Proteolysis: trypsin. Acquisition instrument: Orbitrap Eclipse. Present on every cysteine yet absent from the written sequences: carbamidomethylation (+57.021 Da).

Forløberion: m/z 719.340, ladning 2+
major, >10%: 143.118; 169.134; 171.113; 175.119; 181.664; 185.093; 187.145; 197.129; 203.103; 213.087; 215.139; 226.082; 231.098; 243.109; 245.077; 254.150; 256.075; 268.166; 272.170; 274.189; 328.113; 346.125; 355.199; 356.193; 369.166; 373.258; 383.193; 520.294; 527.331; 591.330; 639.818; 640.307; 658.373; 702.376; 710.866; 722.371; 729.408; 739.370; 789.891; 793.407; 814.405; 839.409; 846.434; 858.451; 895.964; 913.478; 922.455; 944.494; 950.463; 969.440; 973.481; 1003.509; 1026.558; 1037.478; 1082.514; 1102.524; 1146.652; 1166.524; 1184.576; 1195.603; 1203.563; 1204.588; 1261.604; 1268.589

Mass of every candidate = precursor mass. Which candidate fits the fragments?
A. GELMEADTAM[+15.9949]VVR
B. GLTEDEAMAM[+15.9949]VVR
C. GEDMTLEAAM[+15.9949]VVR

GLTEDEAMAM[+15.9949]VVR, choice B.

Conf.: near certain
Ions assigned: a2+ at 143.118; b2+ at 171.113; y1+ at 175.119; b3-H2O+ at 254.150; y2+ at 274.189; TED-H2O internal at 328.113; TED internal at 346.125; y3+ at 373.258; b4-H2O+ at 383.193; y4+ at 520.294; y5-CH4SO+ at 527.331; y5+ at 591.330; y6-CH4SO+ at 658.373; y6+ at 722.371; y7-CH4SO+ at 729.408; y7+ at 793.407; y8-CH4SO+ at 858.451; y8+ at 922.455; y9-CH4SO+ at 973.481; y9+ at 1037.478; y10-CH4SO+ at 1102.524; y10+ at 1166.524
Further peaks fit a co-eluting peptide: NQLLDDVSGGYTR [z=2] - b2+ at 243.109; b3+ at 356.193; y6+ at 640.307; y10+ at 1082.514; y11+ at 1195.603